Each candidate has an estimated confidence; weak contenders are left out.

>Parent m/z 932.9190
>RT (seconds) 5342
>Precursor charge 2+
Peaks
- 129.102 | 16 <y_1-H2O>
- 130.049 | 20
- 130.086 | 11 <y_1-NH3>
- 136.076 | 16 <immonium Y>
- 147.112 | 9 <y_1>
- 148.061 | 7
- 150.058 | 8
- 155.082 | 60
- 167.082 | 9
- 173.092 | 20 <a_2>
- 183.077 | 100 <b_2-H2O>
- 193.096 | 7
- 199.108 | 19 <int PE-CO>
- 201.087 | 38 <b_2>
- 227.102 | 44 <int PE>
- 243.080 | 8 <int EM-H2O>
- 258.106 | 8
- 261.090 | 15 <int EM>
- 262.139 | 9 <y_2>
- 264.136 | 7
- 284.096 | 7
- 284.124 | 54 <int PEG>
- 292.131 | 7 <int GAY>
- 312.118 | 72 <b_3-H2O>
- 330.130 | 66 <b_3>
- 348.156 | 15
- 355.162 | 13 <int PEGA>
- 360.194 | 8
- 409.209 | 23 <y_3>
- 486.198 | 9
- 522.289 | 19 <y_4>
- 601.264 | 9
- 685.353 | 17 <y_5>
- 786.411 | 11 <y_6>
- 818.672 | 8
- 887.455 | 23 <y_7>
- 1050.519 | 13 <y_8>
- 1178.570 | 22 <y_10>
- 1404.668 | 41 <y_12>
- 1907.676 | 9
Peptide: EAEMPEGAYTTYLFDK [very strong, 99%]
Modified residues: none
Elemental formula: C84H121N17O29S
Monoisotopic mass: 1863.8237 Da
Intensity explained: 78%
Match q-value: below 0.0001
Precursor neutral mass: 1863.823 Da
Residues whose order the peaks leave open: E1-A2, P5-E6, G7-A8

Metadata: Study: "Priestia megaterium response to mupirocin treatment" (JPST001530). This sample is of Priestia megaterium NBRC 15308 = ATCC 14581 origin. The sample: strain: NBRC 15308 (ATCC 14581). Digestion of the proteins employed trypsin. Measurements were performed with Q Exactive as the instrument.